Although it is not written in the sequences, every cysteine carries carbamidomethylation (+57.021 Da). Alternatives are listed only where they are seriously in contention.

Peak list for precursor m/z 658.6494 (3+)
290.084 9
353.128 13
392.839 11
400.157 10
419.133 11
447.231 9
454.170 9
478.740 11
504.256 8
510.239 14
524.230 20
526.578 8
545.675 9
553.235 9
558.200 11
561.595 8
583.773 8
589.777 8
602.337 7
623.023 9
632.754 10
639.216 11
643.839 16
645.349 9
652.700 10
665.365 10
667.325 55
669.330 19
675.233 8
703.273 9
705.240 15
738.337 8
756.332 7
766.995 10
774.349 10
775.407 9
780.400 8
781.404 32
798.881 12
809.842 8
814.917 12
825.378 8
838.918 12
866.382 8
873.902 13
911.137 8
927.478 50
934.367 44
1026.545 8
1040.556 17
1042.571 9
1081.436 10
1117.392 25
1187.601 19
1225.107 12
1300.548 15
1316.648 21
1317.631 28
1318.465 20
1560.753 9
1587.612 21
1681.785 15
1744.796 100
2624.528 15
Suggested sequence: TKPSDEEM[Oxidation]LFIYGHYK (0.99)
PTMs: oxidation on M8; Theoretical neutral mass: 1972.9241 Da; Mass error: +1.2 ppm; Backbone bonds with an ion: 9 of 15; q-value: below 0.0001; Source protein: Acyl-CoA-binding protein (DBI, P07108); Residues: 18-33; Organism: Homo sapiens; Neutral mass: 1972.926 Da; Order taken from the database: T1-K2, P3-E6, H14-K16
Explained peaks: 447.23 y3 | 504.26 y4 | 524.23 b9^2 | 558.20 internal-PSDEE | 667.33 y5 | 705.24 internal-PSDEEM[Oxidation] | 780.40 y6 | 927.48 y7 | 934.37 b8 | 1040.56 y8 | 1187.60 y9 | 1316.65 y10 | 1744.80 y14

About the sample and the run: Species of origin: Homo sapiens. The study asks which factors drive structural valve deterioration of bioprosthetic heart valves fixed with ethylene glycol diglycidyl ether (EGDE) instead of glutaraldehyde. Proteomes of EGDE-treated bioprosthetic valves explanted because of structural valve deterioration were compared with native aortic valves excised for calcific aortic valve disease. Cleavage enzyme: trypsin. Recorded on maXis.